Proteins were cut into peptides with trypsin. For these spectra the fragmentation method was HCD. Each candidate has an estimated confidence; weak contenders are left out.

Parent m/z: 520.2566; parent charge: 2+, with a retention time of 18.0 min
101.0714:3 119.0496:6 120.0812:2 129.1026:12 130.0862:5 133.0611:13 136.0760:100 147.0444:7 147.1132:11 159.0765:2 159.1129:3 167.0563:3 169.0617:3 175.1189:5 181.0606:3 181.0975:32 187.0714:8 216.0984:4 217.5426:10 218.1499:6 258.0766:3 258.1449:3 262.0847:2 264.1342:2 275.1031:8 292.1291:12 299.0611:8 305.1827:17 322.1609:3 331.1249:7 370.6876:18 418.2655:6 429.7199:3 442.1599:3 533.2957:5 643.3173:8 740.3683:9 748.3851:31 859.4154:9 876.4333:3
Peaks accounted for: 147.11 y1+, 218.15 y2+, 305.18 y3+, 418.27 y4+, 533.30 y5+, 748.39 y7+, 292.13 b2+, 129.10 y1-H2O+, 130.09 y1-NH3+, 258.14 y5-H2O++, 859.42 y8-NH3+, 429.72 y8-H2O++, 275.10 b2-NH3+, 264.13 a2+, 159.08 internal-SA, 216.10 internal-QS, 331.12 internal-SQD, 101.07 Imm-Q, 136.08 Imm-Y
Best match: YQSQDISAK
Est. probability: 99%
PTMs: none | Chemical formula: C44H70N12O17 | Residues the ladder does not order: Y1-Q2, S3-Q4